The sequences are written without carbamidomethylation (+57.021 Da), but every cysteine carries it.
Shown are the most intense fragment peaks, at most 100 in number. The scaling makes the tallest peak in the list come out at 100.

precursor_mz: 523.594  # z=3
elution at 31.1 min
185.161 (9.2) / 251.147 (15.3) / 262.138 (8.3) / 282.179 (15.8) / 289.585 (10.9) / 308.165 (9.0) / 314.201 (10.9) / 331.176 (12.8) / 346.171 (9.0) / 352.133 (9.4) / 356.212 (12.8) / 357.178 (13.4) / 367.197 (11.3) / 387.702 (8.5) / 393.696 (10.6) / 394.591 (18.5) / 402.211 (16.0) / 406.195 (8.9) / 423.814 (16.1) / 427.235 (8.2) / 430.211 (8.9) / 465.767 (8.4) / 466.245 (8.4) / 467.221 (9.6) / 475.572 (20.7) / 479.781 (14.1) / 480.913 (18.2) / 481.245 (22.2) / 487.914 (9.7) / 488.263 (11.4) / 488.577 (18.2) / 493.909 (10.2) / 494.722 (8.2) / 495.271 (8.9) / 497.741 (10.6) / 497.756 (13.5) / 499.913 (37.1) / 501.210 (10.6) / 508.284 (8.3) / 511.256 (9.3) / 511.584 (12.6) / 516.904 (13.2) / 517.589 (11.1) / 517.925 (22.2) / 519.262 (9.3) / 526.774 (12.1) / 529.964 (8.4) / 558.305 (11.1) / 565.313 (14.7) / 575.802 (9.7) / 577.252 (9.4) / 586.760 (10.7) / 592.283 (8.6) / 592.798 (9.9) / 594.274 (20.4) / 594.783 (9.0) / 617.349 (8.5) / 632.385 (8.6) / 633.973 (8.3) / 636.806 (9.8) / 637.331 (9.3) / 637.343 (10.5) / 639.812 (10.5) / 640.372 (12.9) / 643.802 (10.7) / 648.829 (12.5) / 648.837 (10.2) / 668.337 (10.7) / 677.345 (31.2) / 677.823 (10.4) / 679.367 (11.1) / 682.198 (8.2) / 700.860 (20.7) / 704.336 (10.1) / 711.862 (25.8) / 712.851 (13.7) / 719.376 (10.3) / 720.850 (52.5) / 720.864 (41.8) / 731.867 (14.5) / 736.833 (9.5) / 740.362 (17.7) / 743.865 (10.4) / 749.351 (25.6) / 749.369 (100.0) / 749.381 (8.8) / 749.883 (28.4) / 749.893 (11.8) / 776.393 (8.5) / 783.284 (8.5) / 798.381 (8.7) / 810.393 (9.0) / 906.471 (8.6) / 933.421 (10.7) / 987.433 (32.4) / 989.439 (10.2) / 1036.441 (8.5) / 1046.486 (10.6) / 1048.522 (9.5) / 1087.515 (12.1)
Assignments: y2+ +DK at 262.14 | y7+ at 933.42 | y7++ at 467.22 | y9++ +HI at 592.28 | y10++ +L at 648.83 | y11++ +G at 677.35 | y12++ +S at 720.86 | y13++ +G at 749.37 | y13+++ at 499.91 | y11-H2O++ at 668.34 | y12-H2O++ at 711.86 | y13-H2O++ at 740.36 | precursor-H2O+++ at 517.59 | precursor-NH3+++ at 517.93 | int(EYL) at 406.20
Possible sequences:
#1 AGSGLHIHEYLEDK [confident]
PTMs: none; Elemental formula: C69H105N19O23; Monoisotopic mass: 1567.7631 Da; Share of listed intensity explained: 25%; Bonds covered: 7 of 13; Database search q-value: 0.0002; From protein: Glutamine synthetase (NEF87_001499, A0ABY6HRL2); Protein positions: 226-239; Organism: Candidatus Lokiarchaeum

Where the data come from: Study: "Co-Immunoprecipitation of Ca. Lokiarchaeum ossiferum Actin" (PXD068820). Sampled organism(s): Candidatus Lokiarchaeum ossiferum. Sample conditions: material: formaldehyde-crosslinked cell lysate; treatment: IgG beads (control); extract: immunoprecipitation, on-bead digest. Protease used: trypsin. MS/MS acquired on timsTOF HT.